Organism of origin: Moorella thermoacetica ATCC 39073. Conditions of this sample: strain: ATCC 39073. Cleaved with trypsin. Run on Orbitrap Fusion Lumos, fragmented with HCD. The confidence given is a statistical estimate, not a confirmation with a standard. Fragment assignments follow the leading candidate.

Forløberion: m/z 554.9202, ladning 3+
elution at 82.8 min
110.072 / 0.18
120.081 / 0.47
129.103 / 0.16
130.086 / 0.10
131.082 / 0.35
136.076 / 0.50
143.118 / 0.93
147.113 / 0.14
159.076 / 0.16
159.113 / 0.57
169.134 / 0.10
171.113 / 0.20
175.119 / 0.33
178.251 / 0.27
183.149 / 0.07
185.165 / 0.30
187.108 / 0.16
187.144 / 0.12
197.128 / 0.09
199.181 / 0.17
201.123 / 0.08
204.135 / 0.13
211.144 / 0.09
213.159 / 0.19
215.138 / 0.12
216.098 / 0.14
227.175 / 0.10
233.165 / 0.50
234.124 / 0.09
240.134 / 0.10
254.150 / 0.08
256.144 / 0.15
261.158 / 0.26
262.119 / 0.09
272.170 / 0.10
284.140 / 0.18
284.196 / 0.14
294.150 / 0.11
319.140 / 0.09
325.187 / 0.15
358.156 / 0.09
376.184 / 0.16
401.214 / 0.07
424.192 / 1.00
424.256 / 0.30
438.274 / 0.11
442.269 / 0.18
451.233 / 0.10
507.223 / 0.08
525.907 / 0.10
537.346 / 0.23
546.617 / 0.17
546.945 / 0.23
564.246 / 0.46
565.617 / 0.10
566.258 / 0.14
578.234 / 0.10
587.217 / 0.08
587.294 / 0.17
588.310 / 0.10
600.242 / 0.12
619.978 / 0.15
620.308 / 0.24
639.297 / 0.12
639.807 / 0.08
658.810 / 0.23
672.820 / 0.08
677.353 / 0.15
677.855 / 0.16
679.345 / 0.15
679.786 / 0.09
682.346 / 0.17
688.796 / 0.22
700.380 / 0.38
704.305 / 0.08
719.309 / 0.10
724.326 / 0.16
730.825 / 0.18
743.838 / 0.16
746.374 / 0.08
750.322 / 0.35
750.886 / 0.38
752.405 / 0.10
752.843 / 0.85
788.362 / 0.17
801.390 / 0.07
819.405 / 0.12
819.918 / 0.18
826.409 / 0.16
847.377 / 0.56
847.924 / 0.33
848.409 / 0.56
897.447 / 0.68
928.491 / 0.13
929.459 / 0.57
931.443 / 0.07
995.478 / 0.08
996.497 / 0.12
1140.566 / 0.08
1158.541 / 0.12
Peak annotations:
* 120.081 = F immonium
* 129.103 = y1-H2O
* 130.086 = y1-NH3
* 131.082 = a2
* 147.113 = y1
* 159.076 = b2
* 187.108 = y2-NH3
* 204.135 = y2
* 216.098 = b3
* 358.156 = y6-NH3^2+
* 525.907 = y17^3+
* 658.810 = y14^2+
* 724.326 = y15^2+
* 743.838 = y16-H2O^2+
* 752.843 = y16^2+
* 788.362 = y17^2+
First choice: SAGMSGAIAGGAETIFGK and a calcium ion in place of two protons (+37.947 Da), position not fixed by the fragments
Assignment confidence: about even